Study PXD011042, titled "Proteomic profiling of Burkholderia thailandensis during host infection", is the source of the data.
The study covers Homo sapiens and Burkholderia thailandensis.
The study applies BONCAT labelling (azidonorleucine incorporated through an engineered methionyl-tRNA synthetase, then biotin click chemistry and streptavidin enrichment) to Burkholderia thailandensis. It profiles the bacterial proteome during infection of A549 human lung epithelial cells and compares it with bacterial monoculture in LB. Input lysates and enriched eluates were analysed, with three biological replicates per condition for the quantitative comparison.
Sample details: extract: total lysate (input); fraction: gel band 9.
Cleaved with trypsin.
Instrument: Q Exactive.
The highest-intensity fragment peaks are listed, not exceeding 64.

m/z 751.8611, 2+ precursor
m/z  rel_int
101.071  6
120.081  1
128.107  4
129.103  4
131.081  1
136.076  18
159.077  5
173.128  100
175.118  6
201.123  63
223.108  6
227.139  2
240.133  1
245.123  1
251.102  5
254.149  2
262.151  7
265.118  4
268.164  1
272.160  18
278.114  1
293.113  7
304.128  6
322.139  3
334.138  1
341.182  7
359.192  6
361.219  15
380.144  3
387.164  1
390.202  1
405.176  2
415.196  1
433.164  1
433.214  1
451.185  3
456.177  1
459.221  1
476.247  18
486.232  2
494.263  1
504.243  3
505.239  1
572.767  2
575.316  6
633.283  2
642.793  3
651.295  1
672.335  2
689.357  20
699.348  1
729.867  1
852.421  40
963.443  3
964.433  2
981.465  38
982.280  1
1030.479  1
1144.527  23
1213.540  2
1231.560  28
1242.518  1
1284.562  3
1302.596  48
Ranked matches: {"TVASYEYNVDVSR": "very high, 99%"}
Calculated mass: 1501.7049 Da
Precursor error: +1.8 ppm
Backbone bonds with an ion: 11 of 12
Source protein: Fructose-1,6-bisphosphate aldolase (fba, A0AAW9D4J3)
Organism: Burkholderia thailandensis
Observed mass: 1501.708 Da
Interpreted peaks:
131.081: int(AS-CO)
136.076: immonium Y
159.077: int(AS)
173.128: a2
175.118: y1
201.123: b2
223.108: int(SY-CO)
245.123: y2-NH3
251.102: int(SY)
254.149: b3-H2O
262.151: y2
265.118: int(YE-CO)
272.160: b3
278.114: int(YN)
293.113: int(YE)
304.128: int(ASY-H2O)
322.139: int(ASY)
341.182: b4-H2O
359.192: b4
361.219: y3
380.144: int(SYE)
451.185: int(ASYE)
456.177: int(YEY)
459.221: y4-NH3
476.247: y4
504.243: b5-H2O
572.767: y9++
575.316: y5
633.283: b6-H2O
642.793: y11-H2O++
651.295: b6
672.335: y6-NH3
689.357: y6
852.421: y7
964.433: y8-NH3
981.465: y8
1144.527: y9
1213.540: y10-H2O
1231.560: y10
1302.596: y11